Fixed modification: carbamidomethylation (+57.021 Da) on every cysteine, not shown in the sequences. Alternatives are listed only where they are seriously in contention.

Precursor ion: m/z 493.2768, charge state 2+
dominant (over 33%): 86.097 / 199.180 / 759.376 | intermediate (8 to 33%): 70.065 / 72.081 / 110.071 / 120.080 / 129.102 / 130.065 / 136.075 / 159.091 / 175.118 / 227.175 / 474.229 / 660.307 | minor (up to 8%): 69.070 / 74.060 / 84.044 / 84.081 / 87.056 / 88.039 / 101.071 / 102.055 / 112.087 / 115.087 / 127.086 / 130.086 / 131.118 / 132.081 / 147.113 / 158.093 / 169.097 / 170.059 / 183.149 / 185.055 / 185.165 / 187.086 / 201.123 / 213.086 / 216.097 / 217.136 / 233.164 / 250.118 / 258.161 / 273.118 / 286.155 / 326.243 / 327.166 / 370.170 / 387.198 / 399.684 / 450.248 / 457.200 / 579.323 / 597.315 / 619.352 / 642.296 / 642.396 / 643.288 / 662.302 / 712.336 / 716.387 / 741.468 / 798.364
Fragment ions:
mz,ion
70.065,imm. P
72.081,imm. V
86.097,imm. L/I
88.039,imm. D
112.087,imm. R-NH3
158.093,y1-NH3
159.091,imm. W
175.118,y1
199.180,a2
213.086,internal PD
227.175,b2
258.161,internal VW-CO
273.118,y2-NH3
286.155,internal VW
326.243,b3
370.170,y3-NH3
387.198,y3
457.200,y4-NH3
474.229,y4
642.296,y5-H2O
660.307,y5
759.376,y6
Potential peptides:
#1 LIVWSPDR [confident, 99%]
PTMs: none | Theoretical neutral mass: 984.5393 Da | Mass error: -0.2 ppm | Backbone bonds with an ion: 5 of 7 | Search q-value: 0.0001 | Neutral mass: 984.539 Da

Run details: The origin of the sample is Mytilus edulis. Recorded for this sample: material: digestive gland mitochondria; extract: phosphoprotein enrichment; treatment: hypoxia-reoxygenation (10 min anoxia, 15 min reoxygenation). The digestion used trypsin. Run on Q Exactive.